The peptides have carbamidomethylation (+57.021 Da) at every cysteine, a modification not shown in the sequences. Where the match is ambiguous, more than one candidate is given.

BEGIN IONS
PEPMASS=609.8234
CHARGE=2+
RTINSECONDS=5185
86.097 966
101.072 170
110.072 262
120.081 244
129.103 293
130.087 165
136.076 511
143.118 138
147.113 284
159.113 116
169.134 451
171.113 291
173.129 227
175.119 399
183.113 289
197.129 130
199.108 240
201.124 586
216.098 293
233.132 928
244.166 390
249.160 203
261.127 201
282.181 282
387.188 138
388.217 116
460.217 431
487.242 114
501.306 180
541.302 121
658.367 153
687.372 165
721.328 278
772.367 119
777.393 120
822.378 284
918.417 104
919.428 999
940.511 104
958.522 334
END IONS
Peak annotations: 147.113 y1 | 244.166 y2 | 388.217 y4 | 501.306 y5 | 687.372 y7 | 958.522 y10 | 261.127 b2 | 129.103 y1-H2O | 130.087 y1-NH3 | 940.511 y10-H2O | 197.129 b2-CH4SO | 233.132 a2 | 86.097 imm(L/I)
Suggested sequence: M(ox)IGTLADIGSPK
Confidence: confident, 99%
Modified residues: oxidation on M1
Chemical formula: C52H91N13O18S
Calculated mass: 1217.6326 Da
Cleavages seen: 6 of 11
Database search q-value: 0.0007
Protein: CUB-like domain-containing protein (CELE_F35E12.10, O02362)
Location: 201-212
Organism: Caenorhabditis elegans
Neutral mass: 1217.632 Da
Order not shown by the fragments: M1-I2, G3-L5, A6-D7, G9-S10

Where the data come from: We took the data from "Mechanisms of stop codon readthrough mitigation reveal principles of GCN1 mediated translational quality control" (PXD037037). The study covers Caenorhabditis elegans and Homo sapiens. The proteins had been digested by trypsin. The measurements used Q Exactive HF as the mass spectrometer and HCD for fragmentation.